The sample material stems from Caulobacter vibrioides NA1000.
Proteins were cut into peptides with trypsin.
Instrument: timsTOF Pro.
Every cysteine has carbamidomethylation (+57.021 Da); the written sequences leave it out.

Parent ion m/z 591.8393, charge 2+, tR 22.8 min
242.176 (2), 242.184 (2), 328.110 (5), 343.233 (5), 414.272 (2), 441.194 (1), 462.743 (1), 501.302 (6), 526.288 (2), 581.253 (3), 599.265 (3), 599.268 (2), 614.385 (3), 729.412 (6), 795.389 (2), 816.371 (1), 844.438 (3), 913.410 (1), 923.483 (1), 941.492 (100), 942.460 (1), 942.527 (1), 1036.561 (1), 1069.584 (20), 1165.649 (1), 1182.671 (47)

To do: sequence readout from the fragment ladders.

The precursor, m/z 591.8393 with charge state 2+, has neutral mass 1181.664 Da.

Here is the y series, read from the C-terminus and starting from water plus a proton (19.018):
y 343.233: +324.215 = a gap, left open
y 414.272: +71.039 = A
y 501.302: +87.030 = S
y 614.385: +113.083 = L/I
y 729.412: +115.027 = D
y 844.438: +115.026 = D
y 941.492: +97.054 = P
y 1069.584: +128.092 = K
From the final y ion to the full peptide (MH+): 113.09 = L/I

b-ion series, N-terminus onward, starting at 1.007 (a proton):
b2 242.184: +241.177 = a gap (could be K + L/I, in either order)
b 1036.561: +794.377 = a gap, left open
From the end of the b ladder to the whole peptide (MH+, less water): 128.10 = K

Between the cleavages of b 1036.561 and y 343.233, by the precursor mass: 196.12 = a gap (could be P + V, in either order)

Result: LKPDDLSA<gap 196.12>K, incomplete where a mass is shown. Each L may be isoleucine.

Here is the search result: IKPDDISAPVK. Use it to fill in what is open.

The gap of 196.12 is PV, calculated 196.121.
Peptide mass: 1181.666 Da (calculated).

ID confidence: high, 99%
Annotation:
ion	m/z
b2	242.18
y3	343.23
y4	414.27
PDDI internal	441.19
y5	501.30
y10-H2O++	526.29
PDDISA internal	599.27
y6	614.39
y7	729.41
y8	844.44
y9-H2O	923.48
y9	941.49
b10	1036.56
y10	1069.58
parent	1182.67